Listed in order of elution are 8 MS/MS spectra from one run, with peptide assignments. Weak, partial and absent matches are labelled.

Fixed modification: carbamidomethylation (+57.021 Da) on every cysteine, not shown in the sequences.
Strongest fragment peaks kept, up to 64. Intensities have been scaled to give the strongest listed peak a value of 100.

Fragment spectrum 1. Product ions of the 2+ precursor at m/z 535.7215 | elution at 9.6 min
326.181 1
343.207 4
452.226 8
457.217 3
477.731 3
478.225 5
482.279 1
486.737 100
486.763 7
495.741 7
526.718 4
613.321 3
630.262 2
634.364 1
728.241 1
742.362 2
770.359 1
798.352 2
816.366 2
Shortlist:
  S[+79.9663]GSEMRPAR - 0.85
Monoisotopic mass: 1069.4376 Da
Species: Homo sapiens
Measured neutral mass: 1069.428 Da
Fragment ions: y3-17 (326.181), y3 (343.207), y8^2+ (452.226), y4-17 (482.279), p-98^2+ (486.737), p-18^2+ (526.718), y5-17 (613.321), b6-98 (630.262), b6 (728.241), y6-17 (742.362), b8-98 (798.352)

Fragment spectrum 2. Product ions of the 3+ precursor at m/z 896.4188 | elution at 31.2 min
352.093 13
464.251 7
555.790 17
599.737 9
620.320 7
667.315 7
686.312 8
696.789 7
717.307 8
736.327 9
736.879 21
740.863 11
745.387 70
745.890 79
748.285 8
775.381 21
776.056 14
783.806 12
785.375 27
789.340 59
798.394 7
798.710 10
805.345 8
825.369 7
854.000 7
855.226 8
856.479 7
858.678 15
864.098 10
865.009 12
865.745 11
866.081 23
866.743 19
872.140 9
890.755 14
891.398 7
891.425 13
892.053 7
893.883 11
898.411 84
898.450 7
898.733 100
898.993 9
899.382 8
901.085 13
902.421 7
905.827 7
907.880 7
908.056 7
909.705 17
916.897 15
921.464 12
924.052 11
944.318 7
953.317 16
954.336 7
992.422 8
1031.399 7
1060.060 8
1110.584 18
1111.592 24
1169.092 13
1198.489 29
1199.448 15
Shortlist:
  S[+79.9663]PSPPTQHTGQPPGQPSAPSQLSAPR - 0.40
  SPS[+79.9663]PPTQHTGQPPGQPSAPSQLSAPR - 0.15
Measured neutral mass: 2686.235 Da
Fragment ions, taking the likeliest candidate: b3 (352.093), y11^2+ (555.790), b11^2+ (599.737), b13^2+ (696.789), y15-17^2+ (736.879), y15^2+ (745.387), y15^2+ iso1 (745.890), b15^2+ (789.340), p-17^3+ (890.755), b18-18^2+ (907.880), b18^2+ (916.897), y11 (1110.584), y11 iso1 (1111.592), b11 (1198.489)

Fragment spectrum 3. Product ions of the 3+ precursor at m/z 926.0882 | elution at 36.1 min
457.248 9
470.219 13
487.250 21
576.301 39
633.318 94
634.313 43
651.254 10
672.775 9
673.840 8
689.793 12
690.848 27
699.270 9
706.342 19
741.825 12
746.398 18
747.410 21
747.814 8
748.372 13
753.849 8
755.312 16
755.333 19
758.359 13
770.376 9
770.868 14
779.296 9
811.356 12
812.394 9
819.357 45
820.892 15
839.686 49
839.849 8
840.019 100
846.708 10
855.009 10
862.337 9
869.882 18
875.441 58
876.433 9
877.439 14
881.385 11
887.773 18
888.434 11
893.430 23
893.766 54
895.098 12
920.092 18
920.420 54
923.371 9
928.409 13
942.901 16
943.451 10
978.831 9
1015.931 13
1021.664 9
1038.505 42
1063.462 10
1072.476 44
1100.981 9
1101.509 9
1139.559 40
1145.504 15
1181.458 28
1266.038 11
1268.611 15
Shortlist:
  TKQEPSSQGSQS[+79.9663]ALQTYELGSENVK - 0.50
  TKQEPSSQGS[+79.9663]QSALQTYELGSENVK - 0.40
  TKQEPSS[+79.9663]QGSQSALQTYELGSENVK - 0.05
Species: Homo sapiens
Measured neutral mass: 2775.243 Da
Fragment ions, taking the likeliest candidate: b4-17 (470.219), b4 (487.250), y5 (576.301), y6 (633.318), y11^2+ (634.313), b13-18^2+ (689.793), y12^2+ (690.848), b14-98^2+ (706.342), y7 (746.398), b14^2+ (755.333), b7 (758.359), b15-98^2+ (770.376), b15^2+ (819.357), b16-98^2+ (820.892), b16^2+ (869.882), y8 (875.441), p-98^3+ (893.430), p-98^3+ iso1 (893.766), p-18^3+ (920.092), p-17^3+ (920.420), b17-17^2+ (942.901), b9 (943.451), b18^2+ (1015.931), y9 (1038.505), b19-18^2+ (1063.462), b19^2+ (1072.476), b20^2+ (1100.981), y10 (1139.559), y21^2+ (1145.504), b23^2+ (1266.038)

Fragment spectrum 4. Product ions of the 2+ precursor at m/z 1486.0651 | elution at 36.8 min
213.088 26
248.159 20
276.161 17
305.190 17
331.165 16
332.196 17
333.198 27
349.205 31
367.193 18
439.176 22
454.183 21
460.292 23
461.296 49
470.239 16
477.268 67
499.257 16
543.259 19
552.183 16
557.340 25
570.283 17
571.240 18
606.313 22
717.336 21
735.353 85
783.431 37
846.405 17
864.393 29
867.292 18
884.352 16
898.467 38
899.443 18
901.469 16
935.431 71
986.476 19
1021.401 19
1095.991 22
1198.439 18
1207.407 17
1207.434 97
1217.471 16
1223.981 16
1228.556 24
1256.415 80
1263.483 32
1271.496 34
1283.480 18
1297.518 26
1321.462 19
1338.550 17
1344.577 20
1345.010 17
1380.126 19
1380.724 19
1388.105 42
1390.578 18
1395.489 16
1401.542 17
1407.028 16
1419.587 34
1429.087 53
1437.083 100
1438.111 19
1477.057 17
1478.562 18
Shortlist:
  ALFKPPEDSQDDES[+79.9663]DS[+79.9663]DAEEEQTTK - 0.55
  ALFKPPEDS[+79.9663]QDDESDS[+79.9663]DAEEEQTTK - 0.20
  ALFKPPEDS[+79.9663]QDDES[+79.9663]DSDAEEEQTTK - 0.20
Species: Homo sapiens
Measured neutral mass: 2970.116 Da
Fragment ions, taking the likeliest candidate: y2 (248.159), b3 (332.196), y3 (349.205), b4 (460.292), y4 (477.268), b5 (557.340), y5 (606.313), y6-18 (717.336), y6 (735.353), b7 (783.431), y7 (864.393), b8 (898.467), y8 (935.431), y21-98^2+ (1207.434), y10 (1217.471), y21^2+ (1256.415), y22-98^2+ (1271.496), y23-98^2+ (1345.010), y24-98^2+ (1401.542), p-98^2+ (1437.083), p-18^2+ (1477.057)

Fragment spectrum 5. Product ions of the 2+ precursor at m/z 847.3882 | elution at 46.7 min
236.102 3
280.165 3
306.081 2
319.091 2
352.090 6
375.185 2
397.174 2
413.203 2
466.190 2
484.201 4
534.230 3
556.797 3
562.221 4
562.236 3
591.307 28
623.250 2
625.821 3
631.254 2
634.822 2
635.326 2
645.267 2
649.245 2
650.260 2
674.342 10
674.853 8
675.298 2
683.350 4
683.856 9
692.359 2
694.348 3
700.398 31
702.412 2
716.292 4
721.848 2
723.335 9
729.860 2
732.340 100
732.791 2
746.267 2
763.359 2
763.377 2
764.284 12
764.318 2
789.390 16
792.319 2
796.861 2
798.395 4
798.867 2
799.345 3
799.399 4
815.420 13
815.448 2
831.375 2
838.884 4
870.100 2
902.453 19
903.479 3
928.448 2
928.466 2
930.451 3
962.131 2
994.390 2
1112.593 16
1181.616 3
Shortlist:
  TEPSS[+79.9663]PLSDPSDIIR - 0.95
Monoisotopic mass: 1692.7608 Da
Species: Homo sapiens
Measured neutral mass: 1692.762 Da
Fragment ions: int PSS[+79.9663] (352.090), b4-18 (397.174), int PLSD (413.203), b5-98 (484.201), y10^2+ (556.797), int PSS[+79.9663]PL (562.221), y11-98^2+ (591.307), y12-98^2+ (634.822), y12-98^2+ iso1 (635.326), y12-17^2+ (675.298), y13-98^2+ (683.350), b7-98 (694.348), y6 (700.398), y13-18^2+ (723.335), y13^2+ (732.340), a7 (764.318), b7 (792.319), y14^2+ (796.861), p-98^2+ (798.395), y7 (815.420), y8 (902.453), y10 (1112.593), y11-98 (1181.616)

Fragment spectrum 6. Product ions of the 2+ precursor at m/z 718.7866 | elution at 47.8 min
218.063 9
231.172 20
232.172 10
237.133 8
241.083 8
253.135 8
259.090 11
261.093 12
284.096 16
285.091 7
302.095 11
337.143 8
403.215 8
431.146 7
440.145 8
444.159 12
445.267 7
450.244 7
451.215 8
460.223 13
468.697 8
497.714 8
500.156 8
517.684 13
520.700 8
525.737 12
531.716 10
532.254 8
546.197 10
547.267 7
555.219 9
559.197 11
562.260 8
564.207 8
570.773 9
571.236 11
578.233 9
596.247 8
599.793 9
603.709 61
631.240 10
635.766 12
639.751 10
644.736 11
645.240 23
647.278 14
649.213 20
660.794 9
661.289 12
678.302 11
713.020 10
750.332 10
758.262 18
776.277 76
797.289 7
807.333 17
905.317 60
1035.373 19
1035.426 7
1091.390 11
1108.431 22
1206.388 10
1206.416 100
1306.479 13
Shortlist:
  RSS[+79.9663]FSMEEGDVL - 0.50
  RS[+79.9663]SFSMEEGDVL - 0.40
  RSSFS[+79.9663]MEEGDVL - 0.05
Species: Homo sapiens
Measured neutral mass: 1435.559 Da
Fragment ions, taking the likeliest candidate: y2 (231.172), int EE-18 (241.083), int EE (259.090), y4 (403.215), b7-18^2+ (444.159), b4-98 (460.223), b8-98^2+ (468.697), b8^2+ (517.684), y5 (532.254), b9^2+ (546.197), b5-98 (547.267), b10^2+ (603.709), b11-17^2+ (644.736), b5 (645.240), b6-98 (678.302), b6-18 (758.262), b6 (776.277), b7-98 (807.333), b7 (905.317), b9 (1091.390), b10-98 (1108.431), b10 (1206.416)

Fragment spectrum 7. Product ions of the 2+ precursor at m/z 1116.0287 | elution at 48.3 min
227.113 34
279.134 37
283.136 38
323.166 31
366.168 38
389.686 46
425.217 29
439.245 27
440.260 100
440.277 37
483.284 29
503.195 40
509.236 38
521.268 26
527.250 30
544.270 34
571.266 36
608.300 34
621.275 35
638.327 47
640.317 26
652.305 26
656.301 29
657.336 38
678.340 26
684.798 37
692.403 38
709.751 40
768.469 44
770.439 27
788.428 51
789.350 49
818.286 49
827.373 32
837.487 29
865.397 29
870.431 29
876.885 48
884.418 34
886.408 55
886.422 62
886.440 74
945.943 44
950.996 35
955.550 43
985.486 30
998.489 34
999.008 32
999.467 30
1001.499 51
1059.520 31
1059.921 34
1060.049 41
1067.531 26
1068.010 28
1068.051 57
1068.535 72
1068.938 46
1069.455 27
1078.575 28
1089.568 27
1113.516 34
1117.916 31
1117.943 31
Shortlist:
  SFPPTQPSQEFVPPAT[+79.9663]PPAR - 0.60
Measured neutral mass: 2230.043 Da
Fragment ions: y4 (440.260), y5 (621.275), b6-18 (640.317), y8-98 (788.428), y8 (886.422), y9 (985.486)

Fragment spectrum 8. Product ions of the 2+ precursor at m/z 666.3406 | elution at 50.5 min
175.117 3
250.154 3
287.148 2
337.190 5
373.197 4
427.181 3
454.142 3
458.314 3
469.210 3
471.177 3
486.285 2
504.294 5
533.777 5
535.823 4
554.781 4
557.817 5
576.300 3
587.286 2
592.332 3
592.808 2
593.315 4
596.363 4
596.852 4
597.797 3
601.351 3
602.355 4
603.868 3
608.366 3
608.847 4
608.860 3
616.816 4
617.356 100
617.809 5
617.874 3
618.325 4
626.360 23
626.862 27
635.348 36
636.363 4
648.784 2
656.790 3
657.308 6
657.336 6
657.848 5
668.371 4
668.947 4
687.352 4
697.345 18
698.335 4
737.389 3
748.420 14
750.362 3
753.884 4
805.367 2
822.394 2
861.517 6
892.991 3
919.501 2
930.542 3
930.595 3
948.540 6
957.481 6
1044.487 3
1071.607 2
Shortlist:
  FRS[+79.9663]LIPSYIR - 0.99
Monoisotopic mass: 1330.6799 Da
Measured neutral mass: 1330.667 Da
Fragment ions: y1 (175.117), b2-17 (287.148), b3-98 (373.197), b3-17 (454.142), b3 (471.177), b4-98 (486.285), y9^2+ (592.808), p-98^2+ (617.356), y5-17 (618.325), y5 (635.348), p-18^2+ (657.336), b5 (697.345), y7 (861.517), y8-98 (930.542), b8 (1044.487)

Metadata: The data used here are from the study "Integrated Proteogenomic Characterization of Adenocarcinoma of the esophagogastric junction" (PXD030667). The sample was obtained from Homo sapiens. Peptides were produced with trypsin as the protease. What were the spectra measured on? autoflex.